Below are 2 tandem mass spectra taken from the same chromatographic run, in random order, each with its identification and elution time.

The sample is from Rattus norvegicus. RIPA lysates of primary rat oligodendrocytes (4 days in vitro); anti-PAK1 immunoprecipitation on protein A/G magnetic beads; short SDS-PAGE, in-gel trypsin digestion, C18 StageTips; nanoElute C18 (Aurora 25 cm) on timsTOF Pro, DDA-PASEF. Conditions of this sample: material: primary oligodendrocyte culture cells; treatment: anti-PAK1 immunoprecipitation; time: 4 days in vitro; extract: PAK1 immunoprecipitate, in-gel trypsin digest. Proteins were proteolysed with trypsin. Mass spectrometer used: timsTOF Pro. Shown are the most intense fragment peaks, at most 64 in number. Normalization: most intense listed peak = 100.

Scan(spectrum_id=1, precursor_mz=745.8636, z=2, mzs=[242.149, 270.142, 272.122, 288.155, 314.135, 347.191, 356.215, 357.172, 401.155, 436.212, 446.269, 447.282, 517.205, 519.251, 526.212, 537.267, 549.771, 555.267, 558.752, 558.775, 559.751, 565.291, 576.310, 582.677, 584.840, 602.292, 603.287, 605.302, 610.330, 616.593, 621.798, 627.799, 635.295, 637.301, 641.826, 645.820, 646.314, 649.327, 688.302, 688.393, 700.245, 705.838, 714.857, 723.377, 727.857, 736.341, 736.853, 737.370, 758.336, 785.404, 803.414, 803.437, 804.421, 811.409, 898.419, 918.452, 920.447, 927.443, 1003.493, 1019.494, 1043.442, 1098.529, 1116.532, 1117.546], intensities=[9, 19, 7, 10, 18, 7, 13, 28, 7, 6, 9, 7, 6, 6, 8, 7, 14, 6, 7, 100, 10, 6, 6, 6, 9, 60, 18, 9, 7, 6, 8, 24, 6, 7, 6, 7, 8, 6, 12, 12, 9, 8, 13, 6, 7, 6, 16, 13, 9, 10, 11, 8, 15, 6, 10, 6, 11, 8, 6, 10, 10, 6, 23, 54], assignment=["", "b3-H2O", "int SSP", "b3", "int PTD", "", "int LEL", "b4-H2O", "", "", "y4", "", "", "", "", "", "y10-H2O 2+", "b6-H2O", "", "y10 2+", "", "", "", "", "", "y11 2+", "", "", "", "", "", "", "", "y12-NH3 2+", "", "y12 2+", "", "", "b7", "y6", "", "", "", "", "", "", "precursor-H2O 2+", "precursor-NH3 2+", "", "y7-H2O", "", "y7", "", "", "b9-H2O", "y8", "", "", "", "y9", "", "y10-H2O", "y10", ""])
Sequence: SLSSPTDN[Deamidated]LELSAR
Conf.: 0.98
Close rivals: none
Recorded at 29.0 min

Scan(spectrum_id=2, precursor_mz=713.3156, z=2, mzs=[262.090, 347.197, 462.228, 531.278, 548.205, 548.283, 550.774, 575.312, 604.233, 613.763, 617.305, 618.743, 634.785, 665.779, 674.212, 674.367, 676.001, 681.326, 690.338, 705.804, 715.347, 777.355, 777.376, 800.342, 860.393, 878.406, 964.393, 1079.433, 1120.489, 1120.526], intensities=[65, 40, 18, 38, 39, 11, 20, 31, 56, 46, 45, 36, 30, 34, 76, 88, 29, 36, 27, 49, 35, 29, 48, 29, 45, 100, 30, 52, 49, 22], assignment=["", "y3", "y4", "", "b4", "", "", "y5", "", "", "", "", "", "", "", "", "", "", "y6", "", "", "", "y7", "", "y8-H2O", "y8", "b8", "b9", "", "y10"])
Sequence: [Carbamidomethyl]-TM[Oxidation]QNTSDLDTAR
Conf.: 0.85
Close rivals: another sequence or form (prob. 0.15)
Recorded at 11.2 min